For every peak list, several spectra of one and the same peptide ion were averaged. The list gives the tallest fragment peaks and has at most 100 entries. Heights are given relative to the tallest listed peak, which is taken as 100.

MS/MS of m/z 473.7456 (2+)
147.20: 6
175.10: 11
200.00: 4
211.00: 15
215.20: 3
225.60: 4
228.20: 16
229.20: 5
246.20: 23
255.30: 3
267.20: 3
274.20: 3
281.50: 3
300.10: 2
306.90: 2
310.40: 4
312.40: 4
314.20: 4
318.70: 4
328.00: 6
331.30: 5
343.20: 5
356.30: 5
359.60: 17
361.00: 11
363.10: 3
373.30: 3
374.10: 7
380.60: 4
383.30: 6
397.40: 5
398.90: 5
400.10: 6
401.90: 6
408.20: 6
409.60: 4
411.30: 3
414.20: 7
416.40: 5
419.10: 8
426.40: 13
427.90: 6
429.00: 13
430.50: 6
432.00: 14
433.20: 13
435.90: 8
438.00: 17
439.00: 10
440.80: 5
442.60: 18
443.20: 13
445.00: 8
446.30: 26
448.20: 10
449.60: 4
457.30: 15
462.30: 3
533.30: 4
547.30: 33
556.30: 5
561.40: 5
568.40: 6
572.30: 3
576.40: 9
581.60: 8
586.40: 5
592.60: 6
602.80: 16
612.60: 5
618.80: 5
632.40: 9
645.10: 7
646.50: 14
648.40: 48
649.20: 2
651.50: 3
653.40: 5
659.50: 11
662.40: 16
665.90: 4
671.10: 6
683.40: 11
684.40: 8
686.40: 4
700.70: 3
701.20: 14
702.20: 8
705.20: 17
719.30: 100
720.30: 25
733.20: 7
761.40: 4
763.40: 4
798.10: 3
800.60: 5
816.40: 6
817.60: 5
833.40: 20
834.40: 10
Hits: {"INATDADVK": 0.99}
Modifications: none | Elemental formula: C39H67N11O16 | Explained intensity: 38% | Stretches of unproven order: D5-A6
Labelled peaks: y1 = 147.20; y2 = 246.20; y3 = 361.00; y5 = 547.30; y6 = 648.40; y7 = 719.30; y8 = 833.40; b6 = 586.40; b7 = 701.20; y4-H2O = 414.20; b2-NH3 = 211.00; b4-NH3 = 383.30; b7-H2O = 683.40; b2 or y2-H2O = 228.20; b7 iso1 = 702.20; y7 iso1 = 720.30; y8 iso1 = 834.40

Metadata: Organism of origin: Schizosaccharomyces pombe. The technique used to fragment the peptides was CID. Fragment masses are of low resolution, good to about 0.5 m/z.